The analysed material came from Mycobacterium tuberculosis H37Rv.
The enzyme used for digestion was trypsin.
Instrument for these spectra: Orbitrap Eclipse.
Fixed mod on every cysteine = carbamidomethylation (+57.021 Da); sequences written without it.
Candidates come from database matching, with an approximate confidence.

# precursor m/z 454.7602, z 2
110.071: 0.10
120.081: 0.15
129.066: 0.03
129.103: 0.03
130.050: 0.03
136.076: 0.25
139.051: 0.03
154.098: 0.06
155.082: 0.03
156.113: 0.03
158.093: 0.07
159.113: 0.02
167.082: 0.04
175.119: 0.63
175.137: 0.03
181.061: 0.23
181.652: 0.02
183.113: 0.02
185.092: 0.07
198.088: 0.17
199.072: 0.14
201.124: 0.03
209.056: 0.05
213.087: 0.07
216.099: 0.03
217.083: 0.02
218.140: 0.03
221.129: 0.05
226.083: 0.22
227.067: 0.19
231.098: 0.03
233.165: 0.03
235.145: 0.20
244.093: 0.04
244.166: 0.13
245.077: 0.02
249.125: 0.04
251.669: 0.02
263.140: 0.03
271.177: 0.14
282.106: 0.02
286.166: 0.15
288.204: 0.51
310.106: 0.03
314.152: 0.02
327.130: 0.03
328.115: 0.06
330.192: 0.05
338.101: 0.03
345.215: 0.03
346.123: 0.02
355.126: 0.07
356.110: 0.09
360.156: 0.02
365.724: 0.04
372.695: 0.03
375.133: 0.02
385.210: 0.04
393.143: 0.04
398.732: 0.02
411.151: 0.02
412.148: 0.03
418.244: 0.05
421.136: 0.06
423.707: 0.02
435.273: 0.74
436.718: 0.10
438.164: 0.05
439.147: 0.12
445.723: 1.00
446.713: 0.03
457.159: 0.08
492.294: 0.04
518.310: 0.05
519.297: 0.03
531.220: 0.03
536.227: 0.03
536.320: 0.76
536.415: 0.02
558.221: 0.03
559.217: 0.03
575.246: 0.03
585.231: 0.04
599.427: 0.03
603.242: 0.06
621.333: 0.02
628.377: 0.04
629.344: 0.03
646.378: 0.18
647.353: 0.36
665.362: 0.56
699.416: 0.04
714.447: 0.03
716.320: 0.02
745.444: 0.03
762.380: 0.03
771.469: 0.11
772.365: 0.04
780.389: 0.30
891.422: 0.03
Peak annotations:
mz,ion
244.17,y2 +PK
345.22,y3 +T
646.38,y6 +SLT
745.44,y7 +V
263.14,b2 +YV
129.10,y1-H2O
235.15,a2
136.08,immonium Y
Proposed peptide: YVSLTTPK 50%; or SRQTFLR as its M+1 isotope 10%
More than one sequence is compatible with the scan.
Neutral mass: 907.506 Da